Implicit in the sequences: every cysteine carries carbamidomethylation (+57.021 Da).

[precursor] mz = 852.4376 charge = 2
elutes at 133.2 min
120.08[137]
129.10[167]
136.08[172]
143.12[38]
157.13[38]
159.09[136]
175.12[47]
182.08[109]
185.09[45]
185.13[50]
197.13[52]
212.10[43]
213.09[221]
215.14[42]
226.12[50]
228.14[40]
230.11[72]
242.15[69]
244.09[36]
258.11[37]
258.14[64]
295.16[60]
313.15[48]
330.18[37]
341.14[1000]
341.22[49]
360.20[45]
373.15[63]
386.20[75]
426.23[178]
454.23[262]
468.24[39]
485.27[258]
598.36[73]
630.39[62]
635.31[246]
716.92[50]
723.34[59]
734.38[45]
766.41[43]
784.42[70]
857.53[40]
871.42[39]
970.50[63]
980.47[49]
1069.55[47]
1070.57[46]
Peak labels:
y_1	182.08
y_2	295.16
y_5	635.31
y_6	734.38
b_3	258.14
b_4	386.20
b_5	485.27
b_6	598.36
b_8	784.42
b_9	970.50
b_10	1069.55
b_5-17	468.24
b_8-18	766.41
internal-PDQ	341.14
internal-IQV	341.22
internal-ADW	373.15
internal-PDQI	454.23
Imm-Y	136.08
Imm-W	159.09
Leading candidate: SGIQVIADWVPDQIY - 0.99
Modified residues: none
Molecular formula: C79H118N18O24
Precursor mass error: +2.4 ppm
Bond coverage: 9 of 14
Source protein: Glucosyltransferase-S (gtfD, P49331)
Position in protein: 953-967
Cleavage: one end was not made by the enzyme
Residues whose order the peaks leave open: S1-I3, A7-D8, P11-Q13

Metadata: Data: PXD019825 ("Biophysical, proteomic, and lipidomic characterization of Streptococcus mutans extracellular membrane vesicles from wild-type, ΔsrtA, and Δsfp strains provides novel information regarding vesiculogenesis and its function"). Biological source: Streptococcus mutans serotype C. The sample: material: cytoplasmic membrane; medium: Terleckyj defined medium; genotype: sfp deletion. Proteins were cut into peptides with trypsin. Mass spectrometer used: Q Exactive HF.